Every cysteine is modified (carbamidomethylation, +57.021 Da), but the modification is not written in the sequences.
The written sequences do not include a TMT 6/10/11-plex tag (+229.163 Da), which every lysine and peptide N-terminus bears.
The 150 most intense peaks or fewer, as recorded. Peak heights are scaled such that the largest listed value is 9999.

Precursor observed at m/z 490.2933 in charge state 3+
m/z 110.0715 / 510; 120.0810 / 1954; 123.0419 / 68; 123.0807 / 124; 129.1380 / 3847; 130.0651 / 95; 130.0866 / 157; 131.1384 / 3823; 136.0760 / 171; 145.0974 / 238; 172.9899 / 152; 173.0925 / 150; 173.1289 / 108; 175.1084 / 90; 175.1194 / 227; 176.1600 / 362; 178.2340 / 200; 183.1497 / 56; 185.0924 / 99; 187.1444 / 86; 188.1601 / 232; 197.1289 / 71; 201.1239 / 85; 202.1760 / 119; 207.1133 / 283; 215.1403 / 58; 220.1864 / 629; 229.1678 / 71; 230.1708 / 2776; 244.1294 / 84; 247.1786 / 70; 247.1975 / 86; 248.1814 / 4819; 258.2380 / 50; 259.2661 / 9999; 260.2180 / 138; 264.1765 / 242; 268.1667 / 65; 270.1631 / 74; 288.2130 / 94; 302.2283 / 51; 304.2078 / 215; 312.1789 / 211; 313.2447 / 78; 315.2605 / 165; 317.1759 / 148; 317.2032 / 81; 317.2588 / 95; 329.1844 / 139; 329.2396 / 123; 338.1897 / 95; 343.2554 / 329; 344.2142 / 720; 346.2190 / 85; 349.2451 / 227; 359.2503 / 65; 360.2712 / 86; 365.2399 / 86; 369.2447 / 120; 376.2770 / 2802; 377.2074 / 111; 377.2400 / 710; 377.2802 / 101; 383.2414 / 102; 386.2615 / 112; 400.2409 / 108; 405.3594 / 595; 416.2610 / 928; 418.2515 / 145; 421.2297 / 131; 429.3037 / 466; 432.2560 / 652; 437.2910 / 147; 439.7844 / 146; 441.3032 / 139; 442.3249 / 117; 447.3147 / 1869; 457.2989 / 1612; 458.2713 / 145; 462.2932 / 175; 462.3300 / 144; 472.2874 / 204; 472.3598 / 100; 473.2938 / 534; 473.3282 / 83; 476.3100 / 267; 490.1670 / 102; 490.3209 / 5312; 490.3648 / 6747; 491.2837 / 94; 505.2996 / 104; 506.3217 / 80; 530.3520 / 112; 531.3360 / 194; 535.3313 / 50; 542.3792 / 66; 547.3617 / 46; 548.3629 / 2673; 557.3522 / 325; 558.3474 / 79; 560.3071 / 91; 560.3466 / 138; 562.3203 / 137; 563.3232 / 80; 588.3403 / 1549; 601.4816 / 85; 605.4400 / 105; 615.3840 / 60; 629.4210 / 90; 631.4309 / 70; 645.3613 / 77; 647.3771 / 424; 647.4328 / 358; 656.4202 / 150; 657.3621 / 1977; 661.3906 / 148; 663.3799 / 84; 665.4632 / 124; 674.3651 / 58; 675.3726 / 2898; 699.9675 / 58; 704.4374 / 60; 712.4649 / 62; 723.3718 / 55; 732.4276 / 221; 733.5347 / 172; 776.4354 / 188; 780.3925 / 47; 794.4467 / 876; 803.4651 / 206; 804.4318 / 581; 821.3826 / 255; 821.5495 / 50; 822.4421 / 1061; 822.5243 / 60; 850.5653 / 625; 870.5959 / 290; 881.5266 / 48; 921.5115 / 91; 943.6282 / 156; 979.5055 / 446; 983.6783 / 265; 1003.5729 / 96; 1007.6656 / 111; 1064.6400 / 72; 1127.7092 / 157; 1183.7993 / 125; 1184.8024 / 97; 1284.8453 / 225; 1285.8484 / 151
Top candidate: NLMSFVTAK (0.99)
Calculated monoisotopic mass: 1467.8525 Da
Error: +3.8 ppm
Share of listed intensity explained: 41%
Bonds covered: 8 of 8
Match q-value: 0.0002
Source protein: Aerobic glycerol-3-phosphate dehydrogenase (glpD, P18158)
Location: 423-431
Taxon: Bacillus subtilis
Precursor neutral mass: 1467.858 Da
Fragment annotation: 376.2770: y1, 447.3147: y2, 548.3629: y3, 647.4328: y4, 881.5266: y6, 344.2142: b1, 457.2989: b2, 588.3403: b3, 675.3726: b4, 822.4421: b5, 921.5115: b6, 359.2503: y1-NH3, 530.3520: y3-H2O, 531.3360: y3-NH3, 629.4210: y4-H2O, 657.3621: b4-H2O, 804.4318: b5-H2O, 429.3037: a2, 560.3466: a3, 647.3771: a4, 794.4467: a5, 120.0810: Imm-F, 230.1708: tag ion, 129.1380: reporter, 131.1384: reporter, 377.2802: y1 iso1

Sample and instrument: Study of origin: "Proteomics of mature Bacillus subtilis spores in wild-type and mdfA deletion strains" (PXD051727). Material from Bacillus subtilis PY79 was analysed. Sample details: strain: PY79; material: mature spores; extract: high pH reversed-phase peptide fraction; fraction: 8. Protein digestion was performed with trypsin. What were the spectra measured on? Orbitrap Fusion.